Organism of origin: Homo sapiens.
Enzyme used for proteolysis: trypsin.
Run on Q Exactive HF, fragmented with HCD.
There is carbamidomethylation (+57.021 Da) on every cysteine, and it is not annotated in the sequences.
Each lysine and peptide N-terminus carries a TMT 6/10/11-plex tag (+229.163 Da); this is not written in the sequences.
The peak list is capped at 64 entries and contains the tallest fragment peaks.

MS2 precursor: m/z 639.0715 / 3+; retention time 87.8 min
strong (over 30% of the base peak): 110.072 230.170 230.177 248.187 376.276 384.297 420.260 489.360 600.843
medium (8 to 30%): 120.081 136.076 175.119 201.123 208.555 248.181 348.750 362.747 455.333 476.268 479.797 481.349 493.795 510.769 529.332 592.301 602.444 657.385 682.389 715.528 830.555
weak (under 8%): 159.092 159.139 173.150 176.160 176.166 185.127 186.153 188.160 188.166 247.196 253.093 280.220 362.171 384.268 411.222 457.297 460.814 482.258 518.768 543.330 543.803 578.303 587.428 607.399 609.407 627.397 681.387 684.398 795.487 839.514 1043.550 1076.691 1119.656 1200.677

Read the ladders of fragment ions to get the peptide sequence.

The uncharged mass of the precursor at m/z 639.0715 (3+) is 1914.193 Da.

Series: y; read from: C-terminus; start: water plus a proton (19.018):
y1 376.276: +357.258 = K(+229.16)
y2 489.360: +113.084 = L/I
y3 602.444: +113.084 = L/I
y4 715.528: +113.084 = L/I
y5 830.555: +115.027 = D
y7 1076.691: +246.136 = a gap (could be F + V, in either order)
Spacing between the final y ion and MH+: 838.51 = unidentified residues

b series, reading in from the N-terminus, initial value a proton (1.007):
b1 587.428: +586.421 = K(+229.16) with the terminal +229.16
b3 839.514: +252.086 = a gap (could be D + H, in either order)
b ion 1200.677: +361.163 = unidentified residues

These steps get as far as K{252.086}{246.136}DLLLK, leaving the gaps open. Any L could be I.

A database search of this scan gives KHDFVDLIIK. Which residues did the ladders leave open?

HD weighs 252.086, for the gap of 252.086.
FV weighs 246.137, for the gap of 246.136.
Total: 1914.191 Da calculated, 1914.193 Da from the precursor.

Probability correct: 99%
Peak identities:
110.072 imm(H)
120.081 imm(F)
230.170 tag ion
253.093 int. HD
362.171 int. DFV
362.747 b2 2+
376.276 y1
420.260 b3 2+
489.360 y2
493.795 b4 2+
543.330 b5 2+
587.428 b1
600.843 b6 2+
602.444 y3
657.385 b7 2+
715.528 y4
830.555 y5
839.514 b3
1076.691 y7
1200.677 b6